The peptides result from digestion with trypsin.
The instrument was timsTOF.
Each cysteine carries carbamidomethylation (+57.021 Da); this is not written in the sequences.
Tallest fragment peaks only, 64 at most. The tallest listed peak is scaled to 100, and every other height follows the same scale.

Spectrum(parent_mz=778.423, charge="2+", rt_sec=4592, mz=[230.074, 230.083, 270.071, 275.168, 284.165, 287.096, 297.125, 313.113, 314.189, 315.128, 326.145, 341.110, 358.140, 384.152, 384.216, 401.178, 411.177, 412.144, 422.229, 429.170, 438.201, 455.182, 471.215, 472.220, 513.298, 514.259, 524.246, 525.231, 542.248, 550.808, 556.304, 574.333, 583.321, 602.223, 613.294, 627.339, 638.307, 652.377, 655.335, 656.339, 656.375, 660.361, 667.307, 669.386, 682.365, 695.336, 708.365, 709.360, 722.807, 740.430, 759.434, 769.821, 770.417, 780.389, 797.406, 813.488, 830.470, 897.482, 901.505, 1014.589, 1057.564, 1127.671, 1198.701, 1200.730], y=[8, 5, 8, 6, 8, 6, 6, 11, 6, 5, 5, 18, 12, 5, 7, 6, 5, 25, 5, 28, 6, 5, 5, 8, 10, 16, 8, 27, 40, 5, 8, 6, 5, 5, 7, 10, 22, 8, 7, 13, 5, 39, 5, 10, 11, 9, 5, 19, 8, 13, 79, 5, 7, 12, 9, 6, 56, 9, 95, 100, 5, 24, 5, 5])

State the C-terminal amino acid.
Lysine (K)

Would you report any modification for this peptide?
Negative.

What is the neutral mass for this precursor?
That works out to 1554.831 Da: (m/z − 1.00728) × 2.

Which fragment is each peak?
1014.589  y10
901.505  y9
759.434  y7
830.470  y8
542.248  b6
660.361  y6
429.170  b5
525.231  b6-NH3
412.144  b5-NH3
1127.671  y11
638.307  b7-NH3
709.360  b8-NH3
341.110  b4-NH3
514.259  a6
358.140  b4
780.389  b9-NH3
627.339  a7
797.406  b9
524.246  b6-H2O
230.074  b2
270.071  b3-NH3
556.304  y5-NH3
655.335  b7
287.096  b3
401.178  a5
275.168  y2
315.128  internal DGAA
708.365  b8-H2O
1198.701  y12

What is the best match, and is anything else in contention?
NDGAAILAAVSNIAQK (high, 99%)

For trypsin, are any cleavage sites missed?
No, none.

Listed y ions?
y2, y6, y7, y8, y9, y10, y11 and y12.

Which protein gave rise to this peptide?
NADH-ubiquinone oxidoreductase 75 kDa subunit, mitochondrial (NDUFS1, P15690), residues 484 to 499.